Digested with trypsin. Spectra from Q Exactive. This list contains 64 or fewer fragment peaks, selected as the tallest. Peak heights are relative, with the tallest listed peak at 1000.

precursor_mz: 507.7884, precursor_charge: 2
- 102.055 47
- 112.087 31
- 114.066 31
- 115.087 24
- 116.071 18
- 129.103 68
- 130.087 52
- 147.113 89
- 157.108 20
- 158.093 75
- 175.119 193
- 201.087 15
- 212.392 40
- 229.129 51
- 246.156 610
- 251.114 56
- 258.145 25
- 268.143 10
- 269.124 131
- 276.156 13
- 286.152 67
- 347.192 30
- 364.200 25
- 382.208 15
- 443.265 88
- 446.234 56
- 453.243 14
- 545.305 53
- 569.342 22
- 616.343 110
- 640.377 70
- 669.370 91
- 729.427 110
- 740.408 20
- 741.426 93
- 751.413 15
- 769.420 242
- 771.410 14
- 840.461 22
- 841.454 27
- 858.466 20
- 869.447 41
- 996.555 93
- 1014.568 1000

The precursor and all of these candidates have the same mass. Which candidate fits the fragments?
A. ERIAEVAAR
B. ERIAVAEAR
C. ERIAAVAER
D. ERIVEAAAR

B fits best. Matched b and y ions by option: 9 for A, 12 for B, 8 for C and 8 for D.

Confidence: 0.99
Labelled peaks: a1 = 102.055 | immonium R-NH3 = 112.087 | y1-H2O = 157.108 | y1-NH3 = 158.093 | y1 = 175.119 | internal-AE = 201.087 | y2-NH3 = 229.129 | y2 = 246.156 | b2-H2O = 268.143 | b2-NH3 = 269.124 | b2 = 286.152 | b3-NH3 = 382.208 | y8^2+ = 443.265 | y4 = 446.234 | b4-NH3 = 453.243 | y5 = 545.305 | b5 = 569.342 | y6 = 616.343 | b6 = 640.377 | y7 = 729.427 | a7 = 741.426 | b7-H2O = 751.413 | b7 = 769.420 | b8 = 840.461 | prec = 1014.568